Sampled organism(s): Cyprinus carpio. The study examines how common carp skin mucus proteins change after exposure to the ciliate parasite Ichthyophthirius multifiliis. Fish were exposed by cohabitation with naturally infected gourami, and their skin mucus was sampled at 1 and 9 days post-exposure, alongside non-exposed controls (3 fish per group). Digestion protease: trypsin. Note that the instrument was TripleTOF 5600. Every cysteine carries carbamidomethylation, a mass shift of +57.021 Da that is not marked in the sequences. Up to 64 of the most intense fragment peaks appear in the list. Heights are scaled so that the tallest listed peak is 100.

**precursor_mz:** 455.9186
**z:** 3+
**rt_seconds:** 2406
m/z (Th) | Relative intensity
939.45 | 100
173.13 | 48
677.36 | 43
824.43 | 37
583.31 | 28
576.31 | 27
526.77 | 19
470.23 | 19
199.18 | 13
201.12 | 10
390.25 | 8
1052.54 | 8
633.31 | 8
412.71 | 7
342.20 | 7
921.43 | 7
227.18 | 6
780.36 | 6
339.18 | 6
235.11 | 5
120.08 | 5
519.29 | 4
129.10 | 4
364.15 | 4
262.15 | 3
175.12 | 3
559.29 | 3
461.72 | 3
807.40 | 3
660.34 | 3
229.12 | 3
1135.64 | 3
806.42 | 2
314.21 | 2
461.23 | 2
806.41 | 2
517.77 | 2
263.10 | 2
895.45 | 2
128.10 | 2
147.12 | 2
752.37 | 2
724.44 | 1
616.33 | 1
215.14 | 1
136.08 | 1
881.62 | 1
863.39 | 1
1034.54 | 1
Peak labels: 175.12 (y1), 262.15 (y2), 390.25 (y3), 519.29 (y4), 576.31 (y5), 677.36 (y6), 339.18 (y6^2), 824.43 (y7), 412.71 (y7^2), 939.45 (y8), 470.23 (y8^2), 1052.54 (y9), 526.77 (y9^2), 583.31 (y10^2), 201.12 (b2), 314.21 (b3), 559.29 (y5-NH3), 806.41 (y7-H2O), 807.40 (y7-NH3), 921.43 (y8-H2O), 461.23 (y8-H2O^2), 461.72 (y8-NH3^2), 1034.54 (y9-H2O), 517.77 (y9-H2O^2), 173.13 (a2), 199.18 (int II-CO), 227.18 (int II), 229.12 (int ID), 235.11 (int DF-CO), 263.10 (int DF), 342.20 (int IID), 364.15 (int DFT), 120.08 (Imm-F)
Peptide matches: {"SIIIDFTGEKSR": "99%"}
Error: +2.9 ppm; Share of listed intensity explained: 92%; Backbone bonds with an ion: 10 of 11